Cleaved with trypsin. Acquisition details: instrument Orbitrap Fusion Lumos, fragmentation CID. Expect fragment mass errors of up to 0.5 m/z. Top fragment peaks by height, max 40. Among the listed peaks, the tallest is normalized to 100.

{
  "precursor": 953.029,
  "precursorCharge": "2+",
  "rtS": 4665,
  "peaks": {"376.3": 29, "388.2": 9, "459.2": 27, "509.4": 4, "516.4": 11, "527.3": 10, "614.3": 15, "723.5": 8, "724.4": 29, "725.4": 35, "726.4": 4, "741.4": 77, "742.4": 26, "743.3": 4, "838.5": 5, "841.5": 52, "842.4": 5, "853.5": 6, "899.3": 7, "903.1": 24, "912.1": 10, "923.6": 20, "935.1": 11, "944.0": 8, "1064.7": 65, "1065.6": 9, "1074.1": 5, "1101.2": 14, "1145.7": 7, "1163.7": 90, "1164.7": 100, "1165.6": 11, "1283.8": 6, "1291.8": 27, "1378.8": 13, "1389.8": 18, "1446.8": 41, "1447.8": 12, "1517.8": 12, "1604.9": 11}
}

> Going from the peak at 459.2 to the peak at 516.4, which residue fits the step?
The distance between the peaks is 57.2, which fits the residue mass of glycine (G), 57.0.

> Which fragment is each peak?
ion	m/z
y1	376.3
b2	388.2
b3	459.2
y2-H2O	509.4
b4	516.4
y2	527.3
y3	614.3
b6-H2O	723.5
b6-NH3 or y4-H2O	724.4
y4-NH3	725.4
y4-NH3 isotope	726.4
b6	741.4
y4	742.4
y4 isotope	743.3
b7	838.5
y5	841.5
y5 isotope	842.4
p-H2O^2	944.0
b9	1064.7
b9 isotope	1065.6
b10-H2O	1145.7
b10	1163.7
y8	1164.7
y8 isotope	1165.6
b11	1291.8
b12	1378.8
y10	1389.8
y11	1446.8
y11 isotope	1447.8
y12	1517.8
y13	1604.9

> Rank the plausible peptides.
[TMT6plex]-ASAGPQPLLVQSC[Trioxidation]K[TMT6plex] (highly likely, 90%)

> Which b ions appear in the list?
b2, b3, b4, b6, b7, b9, b10, b11 and b12.